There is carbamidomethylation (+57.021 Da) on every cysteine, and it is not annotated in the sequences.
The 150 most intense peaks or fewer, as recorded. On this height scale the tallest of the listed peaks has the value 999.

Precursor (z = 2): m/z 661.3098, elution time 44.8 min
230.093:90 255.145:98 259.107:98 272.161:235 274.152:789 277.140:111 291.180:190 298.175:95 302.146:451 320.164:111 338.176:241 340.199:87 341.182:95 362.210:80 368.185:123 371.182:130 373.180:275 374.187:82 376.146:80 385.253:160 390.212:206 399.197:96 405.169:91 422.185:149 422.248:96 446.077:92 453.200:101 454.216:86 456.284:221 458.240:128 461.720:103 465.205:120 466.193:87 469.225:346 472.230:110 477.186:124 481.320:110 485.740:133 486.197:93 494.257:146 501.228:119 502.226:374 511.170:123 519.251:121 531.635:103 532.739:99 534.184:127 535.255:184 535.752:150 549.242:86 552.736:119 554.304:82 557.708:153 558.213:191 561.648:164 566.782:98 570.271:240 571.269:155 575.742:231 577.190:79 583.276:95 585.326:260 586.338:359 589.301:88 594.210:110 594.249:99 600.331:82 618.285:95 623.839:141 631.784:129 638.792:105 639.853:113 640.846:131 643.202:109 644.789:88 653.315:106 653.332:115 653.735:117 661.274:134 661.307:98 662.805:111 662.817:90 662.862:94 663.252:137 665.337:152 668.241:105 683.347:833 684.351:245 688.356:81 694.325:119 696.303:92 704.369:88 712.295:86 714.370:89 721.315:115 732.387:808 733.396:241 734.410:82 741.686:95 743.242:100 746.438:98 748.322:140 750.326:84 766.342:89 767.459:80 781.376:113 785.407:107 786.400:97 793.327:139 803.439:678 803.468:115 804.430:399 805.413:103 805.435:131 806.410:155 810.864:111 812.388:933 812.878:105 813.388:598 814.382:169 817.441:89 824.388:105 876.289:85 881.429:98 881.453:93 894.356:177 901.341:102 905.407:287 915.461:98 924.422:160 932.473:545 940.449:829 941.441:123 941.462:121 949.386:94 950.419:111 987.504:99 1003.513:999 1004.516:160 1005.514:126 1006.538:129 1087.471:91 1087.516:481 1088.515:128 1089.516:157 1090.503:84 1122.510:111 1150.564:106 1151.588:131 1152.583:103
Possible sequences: {"AYFQELTMYR": 0.99}
Elemental formula: C61H88N14O17S
Theoretical neutral mass: 1320.6173 Da
Share of listed intensity explained: 23%
Backbone bonds with an ion: 7 of 9
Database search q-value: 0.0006
Precursor neutral mass: 1320.605 Da
Residues whose order the peaks leave open: A1-Y2, Y9-R10
Interpreted peaks: 338.176 (y2); 461.720 (y7-H2O++); 469.225 (y3); 535.255 (y8-H2O++); 535.752 (y8-H2O++ 13C); 570.271 (y4); 571.269 (y4 13C); 661.307 (precursor++); 665.337 (y5-H2O); 683.347 (y5); 684.351 (y5 13C); 812.388 (y6); 813.388 (y6 13C); 940.449 (y7); 1087.516 (y8); 1088.515 (y8 13C); 1089.516 (y8 13C2)

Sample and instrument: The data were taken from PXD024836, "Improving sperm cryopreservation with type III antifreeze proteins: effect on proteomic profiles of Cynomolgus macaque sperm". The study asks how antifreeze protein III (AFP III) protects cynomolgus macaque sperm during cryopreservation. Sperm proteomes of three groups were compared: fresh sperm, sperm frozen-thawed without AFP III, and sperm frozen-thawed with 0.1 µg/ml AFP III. Sample conditions: organism: Macaca fascicularis; material: sperm. Peptides were produced with trypsin as the protease. Tandem mass spectra were obtained on timsTOF Pro.